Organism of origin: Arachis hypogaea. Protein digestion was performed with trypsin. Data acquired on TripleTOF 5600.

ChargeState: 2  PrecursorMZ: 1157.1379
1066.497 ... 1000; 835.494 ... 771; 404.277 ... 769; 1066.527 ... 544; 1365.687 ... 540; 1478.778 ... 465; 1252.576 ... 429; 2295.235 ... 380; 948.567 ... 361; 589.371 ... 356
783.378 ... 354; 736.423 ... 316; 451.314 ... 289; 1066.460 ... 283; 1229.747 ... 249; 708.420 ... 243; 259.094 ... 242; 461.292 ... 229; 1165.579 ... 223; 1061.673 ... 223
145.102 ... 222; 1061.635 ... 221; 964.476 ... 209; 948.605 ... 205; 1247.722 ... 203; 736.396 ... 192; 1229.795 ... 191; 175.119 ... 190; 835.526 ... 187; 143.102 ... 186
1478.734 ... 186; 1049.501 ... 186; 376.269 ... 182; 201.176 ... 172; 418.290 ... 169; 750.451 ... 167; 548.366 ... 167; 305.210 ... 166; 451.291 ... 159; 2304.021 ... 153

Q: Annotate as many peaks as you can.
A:
y1 175.12
whole tag 305.21
b1 404.28
b3 589.37
b4 736.42
y7 783.38
b5 835.49
b6 948.57
b7 1061.67
y10 1066.50
y11 1165.58
b9-H2O 1229.75
y12 1252.58
y13 1365.69
y14 1478.78

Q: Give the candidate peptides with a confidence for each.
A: (+304.21)-VGQFVILSVPGEFTTMAGR
Confidence in the match: near certain